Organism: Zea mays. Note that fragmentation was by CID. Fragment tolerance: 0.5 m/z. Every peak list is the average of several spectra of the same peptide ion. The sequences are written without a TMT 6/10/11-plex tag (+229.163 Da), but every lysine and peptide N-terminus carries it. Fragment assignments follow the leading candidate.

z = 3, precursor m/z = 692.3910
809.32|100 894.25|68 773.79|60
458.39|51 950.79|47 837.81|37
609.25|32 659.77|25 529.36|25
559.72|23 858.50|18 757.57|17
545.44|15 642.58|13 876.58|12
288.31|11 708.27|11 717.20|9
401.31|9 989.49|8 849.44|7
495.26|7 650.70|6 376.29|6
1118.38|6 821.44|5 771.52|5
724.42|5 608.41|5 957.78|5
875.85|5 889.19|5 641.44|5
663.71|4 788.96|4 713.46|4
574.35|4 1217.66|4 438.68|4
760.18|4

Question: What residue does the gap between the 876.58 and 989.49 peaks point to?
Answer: The spacing of 112.91 matches leucine or isoleucine (L/I), whose residue mass is 113.08.

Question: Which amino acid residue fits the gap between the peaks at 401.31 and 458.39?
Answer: The two peaks differ by 57.08; this matches glycine (G), residue mass 57.02.

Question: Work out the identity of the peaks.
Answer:
288.31 y2
401.31 y3
458.39 y4
529.36 y5
545.44 b3
559.72 b8 2+
609.25 b9 2+
642.58 y6 or b4
659.77 b10 2+
713.46 b5
717.20 y13 2+ or b11 2+
757.57 y7
773.79 b12 2+
809.32 b13 2+
837.81 b14 2+
858.50 y8 or b6-H2O
876.58 b6
894.25 b15 2+
950.79 b16 2+
957.78 y9
989.49 b7
1217.66 b9

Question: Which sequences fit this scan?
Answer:
#1 SEVPAYLEVTDIAGLIR (confidence 99%)